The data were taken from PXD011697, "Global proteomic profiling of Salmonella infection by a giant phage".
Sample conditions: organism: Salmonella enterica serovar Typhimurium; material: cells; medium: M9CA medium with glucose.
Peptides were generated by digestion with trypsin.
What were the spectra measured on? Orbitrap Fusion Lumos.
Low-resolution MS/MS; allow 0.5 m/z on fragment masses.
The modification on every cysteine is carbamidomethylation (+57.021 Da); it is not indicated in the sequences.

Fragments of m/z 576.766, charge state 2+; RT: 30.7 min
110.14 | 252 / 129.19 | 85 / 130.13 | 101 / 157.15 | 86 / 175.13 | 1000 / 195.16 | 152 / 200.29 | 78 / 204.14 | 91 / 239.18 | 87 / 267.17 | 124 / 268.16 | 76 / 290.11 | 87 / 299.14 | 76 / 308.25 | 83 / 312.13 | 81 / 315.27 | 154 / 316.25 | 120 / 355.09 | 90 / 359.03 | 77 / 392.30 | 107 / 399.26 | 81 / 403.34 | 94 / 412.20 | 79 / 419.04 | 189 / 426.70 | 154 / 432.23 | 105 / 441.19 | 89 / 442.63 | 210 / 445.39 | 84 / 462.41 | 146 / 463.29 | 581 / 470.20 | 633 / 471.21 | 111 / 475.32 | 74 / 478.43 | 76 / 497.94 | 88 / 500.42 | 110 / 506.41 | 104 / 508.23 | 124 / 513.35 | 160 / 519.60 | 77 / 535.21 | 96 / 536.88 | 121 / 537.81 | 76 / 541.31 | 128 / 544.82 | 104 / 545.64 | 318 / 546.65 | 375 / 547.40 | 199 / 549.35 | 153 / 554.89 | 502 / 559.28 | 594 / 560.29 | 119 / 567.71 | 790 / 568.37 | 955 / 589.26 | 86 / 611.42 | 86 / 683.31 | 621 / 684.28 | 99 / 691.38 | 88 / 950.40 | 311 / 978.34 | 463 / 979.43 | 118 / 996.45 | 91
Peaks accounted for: 175.13: y1 +R, 312.13: y2 +H, 399.26: y3 +S, 470.20: y4 +A, 508.23: y9^2+, 195.16: b2 +HG, 308.25: b3 +L, 445.39: b4 +H, 683.31: b6 +TD(+21.98), 978.34: b9 +ASH, 157.15: y1-18, 589.26: y5-18, 691.38: y6-17, 290.11: b3-18, 412.20: b8-18^2+, 567.71: precursor-18^2+, 471.21: y4 13C, 684.28: b6 13C, 979.43: b9 13C
Proposed sequence: HGLHTDASHR plus a sodium ion in place of a proton (+21.982 Da), site not determined
Probability correct: 90%
Measured neutral mass: 1151.517 Da